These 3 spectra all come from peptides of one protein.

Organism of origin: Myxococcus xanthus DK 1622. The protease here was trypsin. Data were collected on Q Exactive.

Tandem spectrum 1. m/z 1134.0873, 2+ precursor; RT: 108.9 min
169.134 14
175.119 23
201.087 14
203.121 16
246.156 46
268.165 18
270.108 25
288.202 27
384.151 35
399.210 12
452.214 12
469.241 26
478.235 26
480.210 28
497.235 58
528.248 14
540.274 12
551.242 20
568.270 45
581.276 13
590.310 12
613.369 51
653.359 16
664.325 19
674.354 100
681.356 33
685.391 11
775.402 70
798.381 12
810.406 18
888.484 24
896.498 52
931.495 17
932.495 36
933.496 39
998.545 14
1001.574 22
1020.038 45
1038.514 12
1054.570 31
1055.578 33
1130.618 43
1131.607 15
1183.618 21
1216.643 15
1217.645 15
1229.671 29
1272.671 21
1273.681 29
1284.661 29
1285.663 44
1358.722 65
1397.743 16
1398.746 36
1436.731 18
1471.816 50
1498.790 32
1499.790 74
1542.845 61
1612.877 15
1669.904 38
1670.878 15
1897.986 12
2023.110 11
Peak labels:
175.119 y1
288.202 y2
613.369 y5
896.498 y7
1054.570 y9
1183.618 y10
1284.661 y11
1397.743 y12
1498.790 y13
201.087 b2
581.276 b6-H2O
1055.578 y9 13C
1285.663 y11 13C
Peptide: EALGPMGLTLTEGTPWPVELR (99%)

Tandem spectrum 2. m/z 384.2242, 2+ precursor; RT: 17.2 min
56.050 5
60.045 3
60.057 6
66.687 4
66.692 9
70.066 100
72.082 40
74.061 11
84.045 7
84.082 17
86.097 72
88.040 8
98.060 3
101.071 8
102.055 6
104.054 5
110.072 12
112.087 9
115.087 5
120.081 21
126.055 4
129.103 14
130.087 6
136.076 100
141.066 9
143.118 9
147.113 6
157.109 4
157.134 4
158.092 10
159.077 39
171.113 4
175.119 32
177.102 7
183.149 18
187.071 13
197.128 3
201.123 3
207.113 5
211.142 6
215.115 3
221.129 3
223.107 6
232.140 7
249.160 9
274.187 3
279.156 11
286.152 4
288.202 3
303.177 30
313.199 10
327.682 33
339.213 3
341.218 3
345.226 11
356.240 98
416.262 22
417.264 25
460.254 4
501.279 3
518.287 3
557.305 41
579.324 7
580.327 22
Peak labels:
175.119 y1
274.187 y2
345.226 y3
460.254 y4
557.305 y5
279.156 y5^2+
327.682 y6^2+
211.142 b2
157.109 y1-H2O
158.092 y1-NH3
183.149 a2
70.066 immonium P
72.082 immonium V
86.097 immonium L/I
88.040 immonium D
112.087 immonium R-NH3
Peptide: LPPDAVR (99%)

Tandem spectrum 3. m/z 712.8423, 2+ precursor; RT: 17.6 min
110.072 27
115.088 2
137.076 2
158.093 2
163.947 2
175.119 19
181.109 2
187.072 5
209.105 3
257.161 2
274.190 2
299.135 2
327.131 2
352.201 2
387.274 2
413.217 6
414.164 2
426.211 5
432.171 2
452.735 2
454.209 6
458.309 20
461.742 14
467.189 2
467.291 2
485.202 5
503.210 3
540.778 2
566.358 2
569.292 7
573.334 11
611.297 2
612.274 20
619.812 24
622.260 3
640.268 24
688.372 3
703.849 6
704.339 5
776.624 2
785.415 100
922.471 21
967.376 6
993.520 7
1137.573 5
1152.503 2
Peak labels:
175.119 y1
274.190 y2
387.274 y3
458.309 y4
573.334 y5
688.372 y6
785.415 y7
922.471 y8
461.742 y8^2+
993.520 y9
540.778 y10^2+
1137.573 y11
569.292 y11^2+
619.812 y12^2+
187.072 b2
432.171 b5
503.210 b6
640.268 b7
967.376 b10
158.093 y1-NH3
257.161 y2-NH3
452.735 y8-H2O^2+
611.297 y12-NH3^2+
327.131 b4-H2O
414.164 b5-H2O
485.202 b6-H2O
622.260 b7-H2O
612.274 a7
703.849 prec-H2O^2+
704.339 prec-NH3^2+
181.109 internal AH-CO
209.105 internal AH
110.072 immonium H
Peptide: ADTGSAHPDDAIVR (99%)

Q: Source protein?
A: 3-phosphoshikimate 1-carboxyvinyltransferase (MXAN_3520, Q1D6K9).

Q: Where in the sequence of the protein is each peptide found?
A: LPPDAVR (72-78), EALGPMGLTLTEGTPWPVELR (126-146), ADTGSAHPDDAIVR (260-273).

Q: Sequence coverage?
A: 10% of the sequence (42 out of 430 residues).